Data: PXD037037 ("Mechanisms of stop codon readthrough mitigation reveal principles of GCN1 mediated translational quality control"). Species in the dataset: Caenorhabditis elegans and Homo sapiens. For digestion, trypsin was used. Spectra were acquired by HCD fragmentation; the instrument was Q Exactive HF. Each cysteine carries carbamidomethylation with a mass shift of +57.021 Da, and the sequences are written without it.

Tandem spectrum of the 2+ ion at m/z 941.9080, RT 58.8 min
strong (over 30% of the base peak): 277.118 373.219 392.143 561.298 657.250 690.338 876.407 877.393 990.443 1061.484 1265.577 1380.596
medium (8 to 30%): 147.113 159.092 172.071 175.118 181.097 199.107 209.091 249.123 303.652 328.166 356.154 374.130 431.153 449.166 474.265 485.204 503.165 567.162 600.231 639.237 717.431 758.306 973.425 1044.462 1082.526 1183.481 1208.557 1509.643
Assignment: EPFEDGFANGEESTPTR
Conf.: very high
Monoisotopic mass: 1881.8017 Da | Precursor error: -0.1 ppm | Share of listed intensity explained: 82% | Bond coverage: 13 of 16 | Species: Homo sapiens | Precursor neutral mass: 1881.801 Da
Fragment assignments: y1 175.12 | y3 373.22 | y4 474.27 | y5 561.30 | y6 690.34 | y8 876.41 | y9 990.44 | y10 1061.48 | y11 1208.56 | y12 1265.58 | y13 1380.60 | y14 1509.64 | y16^2+ 877.39 | y9-NH3 973.43 | y10-NH3 1044.46 | b2-H2O 209.09 | b3-H2O 356.15 | b4-H2O 485.20 | b5-H2O 600.23 | b6-H2O 657.25 | a2 199.11 | int NG 172.07 | int FE-CO 249.12 | int FE 277.12 | int FED 392.14 | int FEDG 449.17